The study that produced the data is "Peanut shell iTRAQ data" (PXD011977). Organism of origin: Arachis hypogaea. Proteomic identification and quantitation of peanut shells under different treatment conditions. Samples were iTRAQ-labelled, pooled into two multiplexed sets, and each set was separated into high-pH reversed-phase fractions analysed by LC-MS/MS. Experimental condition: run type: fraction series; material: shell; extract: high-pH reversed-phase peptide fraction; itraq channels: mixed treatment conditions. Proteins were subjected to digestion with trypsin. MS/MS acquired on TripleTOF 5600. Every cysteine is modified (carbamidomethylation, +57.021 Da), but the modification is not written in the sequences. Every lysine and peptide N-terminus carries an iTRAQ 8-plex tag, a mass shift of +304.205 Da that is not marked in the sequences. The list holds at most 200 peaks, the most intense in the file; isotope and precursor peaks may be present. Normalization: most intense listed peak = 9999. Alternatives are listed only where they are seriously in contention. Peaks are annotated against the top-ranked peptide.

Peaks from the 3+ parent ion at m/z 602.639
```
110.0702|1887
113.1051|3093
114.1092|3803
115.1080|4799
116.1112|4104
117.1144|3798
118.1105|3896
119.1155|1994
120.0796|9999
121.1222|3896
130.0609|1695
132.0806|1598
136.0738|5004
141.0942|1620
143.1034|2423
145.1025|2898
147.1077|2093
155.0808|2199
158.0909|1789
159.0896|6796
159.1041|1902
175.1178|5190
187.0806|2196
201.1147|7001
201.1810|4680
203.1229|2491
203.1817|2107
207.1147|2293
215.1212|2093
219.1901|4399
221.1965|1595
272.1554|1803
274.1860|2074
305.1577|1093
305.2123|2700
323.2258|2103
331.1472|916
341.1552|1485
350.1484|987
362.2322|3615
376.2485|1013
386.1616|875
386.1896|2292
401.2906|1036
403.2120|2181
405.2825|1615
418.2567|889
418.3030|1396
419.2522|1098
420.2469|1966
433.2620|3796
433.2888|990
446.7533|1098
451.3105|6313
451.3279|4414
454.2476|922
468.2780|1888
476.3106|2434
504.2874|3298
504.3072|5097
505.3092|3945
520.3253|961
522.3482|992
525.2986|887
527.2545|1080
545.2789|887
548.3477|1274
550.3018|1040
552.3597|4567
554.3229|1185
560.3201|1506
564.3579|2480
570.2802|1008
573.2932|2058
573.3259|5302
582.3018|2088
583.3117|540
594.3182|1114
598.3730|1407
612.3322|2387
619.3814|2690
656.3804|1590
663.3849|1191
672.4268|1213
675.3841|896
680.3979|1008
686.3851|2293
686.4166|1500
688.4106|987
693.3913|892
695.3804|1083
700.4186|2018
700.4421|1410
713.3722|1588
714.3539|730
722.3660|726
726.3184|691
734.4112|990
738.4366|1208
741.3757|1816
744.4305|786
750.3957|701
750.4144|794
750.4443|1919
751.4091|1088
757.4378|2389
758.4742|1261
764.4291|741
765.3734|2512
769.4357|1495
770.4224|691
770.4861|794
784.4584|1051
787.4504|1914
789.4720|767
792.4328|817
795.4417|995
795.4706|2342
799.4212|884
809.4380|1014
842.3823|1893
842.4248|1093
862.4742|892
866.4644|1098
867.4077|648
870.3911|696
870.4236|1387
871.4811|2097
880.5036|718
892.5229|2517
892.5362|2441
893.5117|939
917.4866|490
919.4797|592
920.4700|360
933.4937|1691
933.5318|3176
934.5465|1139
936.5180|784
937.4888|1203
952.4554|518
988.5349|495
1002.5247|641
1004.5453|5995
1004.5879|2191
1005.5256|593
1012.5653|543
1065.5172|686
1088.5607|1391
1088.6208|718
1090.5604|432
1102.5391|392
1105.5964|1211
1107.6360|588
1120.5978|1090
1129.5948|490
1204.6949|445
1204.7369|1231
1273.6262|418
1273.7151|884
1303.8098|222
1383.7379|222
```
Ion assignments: 175.1178 [y1 +R]; 401.2906 [y3 +LI]; 564.3579 [y4 +Y]; 693.3913 [y5 +E]; 750.4144 [y6 +G]; 468.2780 [b1 +Y]; 525.2986 [b2 +G]; 612.3322 [b3 +S]; 741.3757 [b4 +E]; 870.4236 [b5 +E]; 158.0909 [y1-NH3]; 675.3841 [y5-H2O]; 919.4797 [y7-NH3]; 594.3182 [b3-H2O]; 842.4248 [a5]; 136.0738 [imm. Y]; 159.0896 [imm. W]; 305.2123 [intact tag]; 113.1051 [reporter]; 114.1092 [reporter]; 115.1080 [reporter]; 116.1112 [reporter]; 117.1144 [reporter]; 118.1105 [reporter]; 119.1155 [reporter]; 121.1222 [reporter]
Possible peptides:
1) YGSEEWGEYLIR: 90%
Calculated monoisotopic mass: 1804.8939 Da
Explained intensity: 23%
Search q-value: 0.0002
Neutral mass: 1804.895 Da